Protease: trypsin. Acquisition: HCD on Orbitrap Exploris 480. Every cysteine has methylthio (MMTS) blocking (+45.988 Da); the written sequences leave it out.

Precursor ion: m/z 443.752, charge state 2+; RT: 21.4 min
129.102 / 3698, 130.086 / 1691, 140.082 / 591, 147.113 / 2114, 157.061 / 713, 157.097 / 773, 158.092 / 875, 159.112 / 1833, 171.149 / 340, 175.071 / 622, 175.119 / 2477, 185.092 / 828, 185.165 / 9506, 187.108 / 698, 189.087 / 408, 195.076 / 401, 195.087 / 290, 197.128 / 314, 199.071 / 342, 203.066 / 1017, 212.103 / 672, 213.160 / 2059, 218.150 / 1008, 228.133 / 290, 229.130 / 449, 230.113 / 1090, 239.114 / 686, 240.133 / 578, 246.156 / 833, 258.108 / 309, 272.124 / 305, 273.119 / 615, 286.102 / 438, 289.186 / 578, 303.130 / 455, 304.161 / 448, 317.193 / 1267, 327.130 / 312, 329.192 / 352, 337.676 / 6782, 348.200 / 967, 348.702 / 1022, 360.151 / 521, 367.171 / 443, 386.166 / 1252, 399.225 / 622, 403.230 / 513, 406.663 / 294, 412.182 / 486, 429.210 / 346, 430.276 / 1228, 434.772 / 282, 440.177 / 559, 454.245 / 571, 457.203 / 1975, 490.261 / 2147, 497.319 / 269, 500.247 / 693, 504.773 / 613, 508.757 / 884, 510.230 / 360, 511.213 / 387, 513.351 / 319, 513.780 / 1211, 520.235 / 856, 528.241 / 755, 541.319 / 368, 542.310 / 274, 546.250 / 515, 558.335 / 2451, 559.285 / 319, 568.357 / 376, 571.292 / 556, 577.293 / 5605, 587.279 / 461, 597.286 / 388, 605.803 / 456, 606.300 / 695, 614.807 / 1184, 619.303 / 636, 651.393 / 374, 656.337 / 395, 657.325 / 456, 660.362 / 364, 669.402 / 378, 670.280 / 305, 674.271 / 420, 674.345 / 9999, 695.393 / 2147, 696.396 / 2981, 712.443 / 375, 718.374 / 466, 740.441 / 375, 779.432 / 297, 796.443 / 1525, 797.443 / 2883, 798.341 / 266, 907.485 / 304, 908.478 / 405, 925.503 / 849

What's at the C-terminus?
Lysine (K).

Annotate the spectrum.
- y(1), 147.113
- y(2), 218.150
- y(3), 289.186
- y(4), 403.230
- y(5), 490.261
- y(6), 577.293
- y(7), 674.345
- y(7)^2, 337.676
- b(2), 213.160
- y(1)-H2O, 129.102
- y(1)-NH3, 130.086
- y(6)-H2O, 559.285
- y(7)-H2O, 656.337
- y(7)-NH3, 657.325
- a(2), 185.165
- int(PSS), 272.124
- int(SNA), 273.119
- int(SSNA), 360.151
- int(PSSN), 386.166
- int(PSSNA), 457.203
- int(PSSNAA), 528.241

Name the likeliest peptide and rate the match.
VLPSSNAAK
Match confidence: 99%
Not ruled out: n/a
Probable second peptide in the scan: VSDTQTHQIAAR, 3+, precursor 442.90. Ions: y(1) 175.119, b(2) 187.108, y(2) 246.156, y(3) 317.193, y(4) 430.276, y(5) 558.335, y(6) 695.393, y(7) 796.443